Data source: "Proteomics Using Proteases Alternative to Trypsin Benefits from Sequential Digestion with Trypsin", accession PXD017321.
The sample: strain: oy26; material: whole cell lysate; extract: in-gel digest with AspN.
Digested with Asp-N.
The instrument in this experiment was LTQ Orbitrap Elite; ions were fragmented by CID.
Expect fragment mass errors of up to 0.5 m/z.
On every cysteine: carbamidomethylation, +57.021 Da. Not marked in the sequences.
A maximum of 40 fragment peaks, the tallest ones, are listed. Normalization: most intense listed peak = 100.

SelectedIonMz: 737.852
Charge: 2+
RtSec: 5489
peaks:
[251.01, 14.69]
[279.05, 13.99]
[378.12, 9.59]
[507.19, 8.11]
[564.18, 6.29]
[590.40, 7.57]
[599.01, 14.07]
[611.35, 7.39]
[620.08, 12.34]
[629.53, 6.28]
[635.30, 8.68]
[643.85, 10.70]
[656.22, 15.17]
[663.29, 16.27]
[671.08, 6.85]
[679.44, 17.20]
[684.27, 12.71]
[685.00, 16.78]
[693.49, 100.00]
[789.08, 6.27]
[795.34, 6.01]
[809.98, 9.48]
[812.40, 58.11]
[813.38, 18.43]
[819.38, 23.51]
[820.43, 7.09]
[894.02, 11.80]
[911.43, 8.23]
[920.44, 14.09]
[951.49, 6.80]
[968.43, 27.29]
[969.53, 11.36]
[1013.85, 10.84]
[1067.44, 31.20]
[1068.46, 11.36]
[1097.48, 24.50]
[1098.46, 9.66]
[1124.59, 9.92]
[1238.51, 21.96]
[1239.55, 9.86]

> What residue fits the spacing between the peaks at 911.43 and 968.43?
The match is glycine (G): gap 57.00, residue mass 57.02.

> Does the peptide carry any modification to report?
No.

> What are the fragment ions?
656.22 y6 | 812.40 y7 | 911.43 y8 | 968.43 y9 | 1097.48 y10 | 599.01 y11++ | 279.05 b2 | 378.12 b3 | 507.19 b4 | 564.18 b5 | 663.29 b6 | 819.38 b7 | 920.44 b8 | 1067.44 b9 | 1124.59 b10 | 1238.51 b11 | 693.49 b12++ | 795.34 y7-NH3 | 951.49 y9-NH3 | 251.01 a2 | 635.30 a6 | 813.38 y7 iso1 | 820.43 b7 iso1 | 969.53 y9 iso1 | 1068.46 b9 iso1 | 1098.46 y10 iso1 | 1239.55 b11 iso1

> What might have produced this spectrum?
DYVEGVRTFGNFA
Estimated confidence: secure, 99%

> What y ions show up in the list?
y6, y7, y8, y9, y10 and y11.

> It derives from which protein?
Dihydroorotate dehydrogenase (quinone), mitochondrial (ura3, P32747), residues 246 to 258.